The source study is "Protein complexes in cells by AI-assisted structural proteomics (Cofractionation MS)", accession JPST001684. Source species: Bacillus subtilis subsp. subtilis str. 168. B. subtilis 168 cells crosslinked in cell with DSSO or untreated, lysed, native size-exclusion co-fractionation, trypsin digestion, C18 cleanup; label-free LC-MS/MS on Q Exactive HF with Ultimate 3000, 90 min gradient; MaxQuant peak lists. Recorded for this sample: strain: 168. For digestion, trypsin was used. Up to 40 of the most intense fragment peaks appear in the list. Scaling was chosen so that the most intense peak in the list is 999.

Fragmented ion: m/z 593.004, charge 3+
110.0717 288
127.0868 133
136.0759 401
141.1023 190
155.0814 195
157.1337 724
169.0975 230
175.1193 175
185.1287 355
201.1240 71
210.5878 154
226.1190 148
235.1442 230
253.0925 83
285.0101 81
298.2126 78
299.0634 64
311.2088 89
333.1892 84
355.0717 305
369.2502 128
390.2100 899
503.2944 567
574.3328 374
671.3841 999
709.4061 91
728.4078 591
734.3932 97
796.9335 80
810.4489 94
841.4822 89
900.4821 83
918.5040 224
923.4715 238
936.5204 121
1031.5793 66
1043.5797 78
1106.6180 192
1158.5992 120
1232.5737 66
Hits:
* AIIAIHDTTLGPALGGTR: 99%
Modified residues: none; Molecular formula: C78H133N23O24; Calculated mass: 1775.9894 Da; Share of listed intensity explained: 78%; Bonds covered: 13 of 17; Organism: Bacillus subtilis; Neutral mass: 1775.990 Da
Marked peaks: immonium H (110.0717), int. GP-28 (127.0868), int. PA-28 (141.1023), int. GP (155.0814), a2 (157.1337), int. PA (169.0975), y1 (175.1193), b2 (185.1287), int. GPA (226.1190), int. HD (253.0925), b3 (298.2126), y3 (333.1892), b4 (369.2502), y4 (390.2100), y5 (503.2944), y6 (574.3328), y7 (671.3841), y8 (728.4078), y16^2 (796.9335), y9 (841.4822), b9-18 (918.5040), b9 (936.5204), b10-18 (1031.5793), y11 (1043.5797), b11 (1106.6180), y12 (1158.5992)